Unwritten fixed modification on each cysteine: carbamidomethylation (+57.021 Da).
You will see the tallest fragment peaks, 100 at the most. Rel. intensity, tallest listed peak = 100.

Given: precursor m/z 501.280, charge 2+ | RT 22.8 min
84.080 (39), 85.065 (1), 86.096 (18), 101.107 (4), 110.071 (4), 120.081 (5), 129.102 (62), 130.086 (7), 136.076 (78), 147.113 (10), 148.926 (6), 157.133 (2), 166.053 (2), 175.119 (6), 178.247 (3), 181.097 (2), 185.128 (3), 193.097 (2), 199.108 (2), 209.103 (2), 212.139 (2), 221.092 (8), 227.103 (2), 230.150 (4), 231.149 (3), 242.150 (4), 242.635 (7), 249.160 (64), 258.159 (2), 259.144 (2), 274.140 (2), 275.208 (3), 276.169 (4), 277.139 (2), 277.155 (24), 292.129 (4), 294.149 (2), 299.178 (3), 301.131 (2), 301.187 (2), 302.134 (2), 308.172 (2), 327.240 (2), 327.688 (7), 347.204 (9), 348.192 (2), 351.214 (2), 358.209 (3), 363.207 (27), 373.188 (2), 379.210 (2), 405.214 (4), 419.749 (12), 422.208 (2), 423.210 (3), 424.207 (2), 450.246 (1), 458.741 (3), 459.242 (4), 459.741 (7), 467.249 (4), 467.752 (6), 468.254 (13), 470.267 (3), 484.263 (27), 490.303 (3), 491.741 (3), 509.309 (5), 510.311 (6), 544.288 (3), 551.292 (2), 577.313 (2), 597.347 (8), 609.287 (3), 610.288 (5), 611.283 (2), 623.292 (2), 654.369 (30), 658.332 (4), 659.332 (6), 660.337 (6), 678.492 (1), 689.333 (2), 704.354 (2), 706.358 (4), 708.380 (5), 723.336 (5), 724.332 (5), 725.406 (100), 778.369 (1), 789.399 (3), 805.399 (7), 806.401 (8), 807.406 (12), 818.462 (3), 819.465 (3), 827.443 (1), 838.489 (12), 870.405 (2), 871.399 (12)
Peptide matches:
1. YLAGIHATR - 99%
Mods: none
Formula: C45H72N14O12
Monoisotopic mass: 1000.5454 Da
Explained intensity: 56%
Bond coverage: 8 of 8
Peptide ends: one end was not made by the enzyme
Residues whose order the peaks leave open: none
Explained peaks: 175.12 = y1, 276.17 = y2, 347.20 = y3, 484.26 = y4, 242.64 = y4^2, 597.35 = y5, 299.18 = y5^2, 654.37 = y6, 327.69 = y6^2, 725.41 = y7, 363.21 = y7^2, 838.49 = y8, 419.75 = y8^2, 277.16 = b2, 348.19 = b3, 405.21 = b4, 827.44 = b8, 258.16 = y2-H2O, 259.14 = b2-H2O, 708.38 = b7-H2O, 249.16 = a2, 157.13 = internal-LA-CO, 185.13 = internal-LA, 209.10 = internal-HA, 242.15 = internal-LAG, 308.17 = internal-GIH, 379.21 = internal-AGIH, 86.10 = imm(L/I), 110.07 = imm(H), 136.08 = imm(Y)

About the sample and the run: Sampled organism(s): Prevotella intermedia ATCC 25611 = DSM 20706. Experimental condition: strain: ATCC 25611. Proteins were subjected to digestion with trypsin. Note that the instrument was Orbitrap Fusion Lumos.